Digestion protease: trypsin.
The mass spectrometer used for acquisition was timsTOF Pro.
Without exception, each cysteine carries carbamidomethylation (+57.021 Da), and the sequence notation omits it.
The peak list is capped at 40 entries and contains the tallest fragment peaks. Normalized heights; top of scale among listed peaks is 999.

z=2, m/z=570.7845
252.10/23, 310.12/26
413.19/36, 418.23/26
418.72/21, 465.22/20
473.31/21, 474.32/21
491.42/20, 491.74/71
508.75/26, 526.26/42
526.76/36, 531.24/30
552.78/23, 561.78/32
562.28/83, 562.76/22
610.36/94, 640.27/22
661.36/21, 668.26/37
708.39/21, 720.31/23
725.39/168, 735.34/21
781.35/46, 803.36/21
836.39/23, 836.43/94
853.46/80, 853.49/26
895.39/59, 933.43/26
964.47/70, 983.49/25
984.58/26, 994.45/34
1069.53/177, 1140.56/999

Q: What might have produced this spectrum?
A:
* ASEENHINVK: 0.99

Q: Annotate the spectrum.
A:
418.23,y7-H2O++
418.72,y7-NH3++
473.31,y4
491.74,y8++
526.26,y9-H2O++
526.76,y9-NH3++
561.78,parent-H2O++
562.28,parent-NH3++
610.36,y5
668.26,b6
781.35,b7
836.43,y7-NH3
853.46,y7
895.39,b8
964.47,y8-H2O
994.45,b9
1069.53,y9
1140.56,parent

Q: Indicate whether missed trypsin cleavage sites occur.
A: Zero missed sites.

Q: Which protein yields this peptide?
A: Vitellogenin (LOC100136426, A0A1S3P927, Salmo salar), residues 1437 to 1446; number of other genes with the same peptide: 1.